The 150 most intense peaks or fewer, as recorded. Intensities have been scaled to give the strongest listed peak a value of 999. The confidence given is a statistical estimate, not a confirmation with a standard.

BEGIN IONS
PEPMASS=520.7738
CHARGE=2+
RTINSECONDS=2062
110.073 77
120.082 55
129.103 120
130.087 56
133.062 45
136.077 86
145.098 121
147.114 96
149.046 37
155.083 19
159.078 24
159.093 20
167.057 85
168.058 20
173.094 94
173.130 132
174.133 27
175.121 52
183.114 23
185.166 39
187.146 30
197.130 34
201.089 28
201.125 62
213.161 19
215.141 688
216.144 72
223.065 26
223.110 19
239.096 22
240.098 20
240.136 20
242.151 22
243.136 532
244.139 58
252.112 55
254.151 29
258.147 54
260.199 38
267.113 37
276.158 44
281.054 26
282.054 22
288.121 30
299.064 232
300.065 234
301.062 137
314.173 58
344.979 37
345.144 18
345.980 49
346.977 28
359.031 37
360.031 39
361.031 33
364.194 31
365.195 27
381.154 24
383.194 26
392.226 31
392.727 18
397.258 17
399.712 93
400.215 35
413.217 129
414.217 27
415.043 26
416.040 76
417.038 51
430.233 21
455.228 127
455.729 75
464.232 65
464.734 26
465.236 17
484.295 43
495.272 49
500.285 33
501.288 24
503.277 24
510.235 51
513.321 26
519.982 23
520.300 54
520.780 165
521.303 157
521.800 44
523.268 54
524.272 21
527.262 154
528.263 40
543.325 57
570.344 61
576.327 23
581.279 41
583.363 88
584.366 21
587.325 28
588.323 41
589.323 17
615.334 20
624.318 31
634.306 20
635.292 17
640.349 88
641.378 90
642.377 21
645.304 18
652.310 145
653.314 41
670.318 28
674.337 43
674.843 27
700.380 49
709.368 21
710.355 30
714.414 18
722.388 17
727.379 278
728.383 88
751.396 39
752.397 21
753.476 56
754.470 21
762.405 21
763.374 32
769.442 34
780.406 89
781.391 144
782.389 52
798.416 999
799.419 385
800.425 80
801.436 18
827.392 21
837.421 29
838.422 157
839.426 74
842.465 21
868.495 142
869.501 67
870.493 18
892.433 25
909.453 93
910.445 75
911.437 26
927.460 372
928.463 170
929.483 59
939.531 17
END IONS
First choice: IEASINHEK
Confidence in the match: confident
Modified residues: none; Formula: C44H73N13O16; Precursor mass error: +3.1 ppm; Intensity explained: 58%; Cleavages seen: 8 of 8; Species: Homo sapiens
Fragment assignments: y1 +K 147.114, y2 +E 276.158, y3 +H 413.217, y4 +N 527.262, y5 +I 640.349, y6 +S 727.379, y6++ 364.194, y7 +A 798.416, y7++ 399.712, y8 +E 927.460, y8++ 464.232, b2 +IE 243.136, b3 +A 314.173, y1-H2O 129.103, y1-NH3 130.087, y2-H2O 258.147, y4-NH3 510.235, y6-H2O 709.368, y6-NH3 710.355, y7-H2O 780.406, y7-NH3 781.391, y8-H2O 909.453, y8-H2O++ 455.228, a2 215.141, parent++ 520.780, internal AS 159.078, internal EA-CO 173.094, internal SI-CO 173.130, internal SI-H2O 183.114, internal EA 201.089, internal SI 201.125, internal NH 252.112, internal HE 267.113, internal EAS 288.121, internal INH 365.195, internal NHE 381.154, imm. H 110.073, internal SI-CO isotope 174.133, a2 isotope 216.144, b2 isotope 244.139, y7++ isotope 400.215, y3 isotope 414.217, y8-H2O++ isotope 455.729, y8++ isotope 464.734, y8++ 2nd isotope 465.236, y4 isotope 528.263, y6 isotope 728.383, y7-NH3 isotope 782.389, y7 isotope 799.419, y7 2nd isotope 800.425, y8 isotope 928.463

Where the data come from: The sample is from Homo sapiens. The data were collected using HCD fragmentation.